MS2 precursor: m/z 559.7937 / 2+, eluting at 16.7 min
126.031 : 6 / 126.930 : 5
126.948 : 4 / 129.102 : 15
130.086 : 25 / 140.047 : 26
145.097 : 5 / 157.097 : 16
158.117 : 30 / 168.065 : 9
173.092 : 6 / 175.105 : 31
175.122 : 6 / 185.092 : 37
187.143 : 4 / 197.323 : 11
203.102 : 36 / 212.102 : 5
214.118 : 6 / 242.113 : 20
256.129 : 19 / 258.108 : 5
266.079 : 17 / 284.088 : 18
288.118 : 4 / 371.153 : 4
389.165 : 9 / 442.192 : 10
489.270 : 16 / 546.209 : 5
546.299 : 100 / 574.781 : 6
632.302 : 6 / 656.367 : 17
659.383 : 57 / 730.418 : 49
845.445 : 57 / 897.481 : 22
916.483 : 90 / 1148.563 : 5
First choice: TTADALGSVQR, probability 0.99
PTMs: none; Calculated monoisotopic mass: 1117.5728 Da; Share of listed intensity explained: 64%; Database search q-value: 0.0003; Protein: methylmalonate-semialdehyde dehydrogenase (CoA acylating) (Aldh6a1, A0A2B4SDV5); Location: 125-135; Neutral mass: 1117.573 Da
Ion assignments: 145.097 internal TA-28, 173.092 internal TA, 175.105 a2, 185.092 b2-18, 203.102 b2, 256.129 b3-18, 258.108 internal ADA, 288.118 internal TAD, 371.153 b4-18, 389.165 b4, 442.192 b5-18, 546.299 y5, 659.383 y6, 730.418 y7, 845.445 y8, 916.483 y9

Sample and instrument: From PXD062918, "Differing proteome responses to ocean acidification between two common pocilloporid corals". Taxonomy: Stylophora pistillata. Tissue lysed in 5% SDS buffer with grinding and sonication, reduced (DTT), alkylated (IAA), ethanol-precipitated, digested with trypsin, C18 SPE desalted; label-free LC-MS/MS on Q Exactive HF (P. damicornis) and Orbitrap Fusion Lumos. Recorded for this sample: material: whole body tissue; treatment: seawater pCO2 ~940 ppm; time: 62 days; medium: seawater at 28 C; method: Q Exactive HF, label-free. Proteolysis: trypsin. MS2 fragmentation method: HCD.